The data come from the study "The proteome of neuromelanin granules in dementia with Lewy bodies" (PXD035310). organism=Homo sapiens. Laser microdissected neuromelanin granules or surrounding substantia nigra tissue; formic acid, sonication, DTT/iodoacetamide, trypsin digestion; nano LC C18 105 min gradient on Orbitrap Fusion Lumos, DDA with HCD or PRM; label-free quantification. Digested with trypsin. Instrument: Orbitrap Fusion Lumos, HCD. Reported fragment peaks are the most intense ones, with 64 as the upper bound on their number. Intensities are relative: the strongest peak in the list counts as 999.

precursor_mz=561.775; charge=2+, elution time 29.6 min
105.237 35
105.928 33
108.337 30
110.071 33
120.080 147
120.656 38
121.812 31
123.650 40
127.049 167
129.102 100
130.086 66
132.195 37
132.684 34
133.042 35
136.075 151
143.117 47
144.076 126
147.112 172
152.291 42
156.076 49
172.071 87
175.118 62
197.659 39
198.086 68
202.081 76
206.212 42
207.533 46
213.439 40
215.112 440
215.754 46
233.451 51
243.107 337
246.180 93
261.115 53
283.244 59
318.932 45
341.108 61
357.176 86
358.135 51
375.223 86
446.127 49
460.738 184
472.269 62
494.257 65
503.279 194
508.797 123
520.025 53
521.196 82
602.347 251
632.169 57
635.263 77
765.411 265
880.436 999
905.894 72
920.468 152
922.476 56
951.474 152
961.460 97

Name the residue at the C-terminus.
Lysine, i.e. K.

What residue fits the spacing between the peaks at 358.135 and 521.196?
The peaks are 163.061 apart, matching tyrosine (Y) with residue mass 163.063.

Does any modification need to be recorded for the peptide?
Yes, report carbamidomethylation on the N-terminus.

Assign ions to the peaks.
y1 = 147.112 | y2 = 246.180 | y3 = 375.223 | y4 = 503.279 | y5 = 602.347 | y6 = 765.411 | y7 = 880.436 | y8 = 951.474 | b1 = 172.071 | b2 = 243.107 | b3 = 358.135 | b4 = 521.196 | y1-H2O = 129.102 | y1-NH3 = 130.086 | b3-NH3 = 341.108 | a1 = 144.076 | a2 = 215.112 | internal VQE = 357.176 | immonium Y = 136.075

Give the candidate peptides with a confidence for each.
1) (+57.02)-NADYVQEVK (0.85)

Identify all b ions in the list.
b1, b2, b3 and b4.

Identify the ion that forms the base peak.
For m/z 880.436, the assignment is y7: the last 7 residues (DYVQEVK), charge 1+.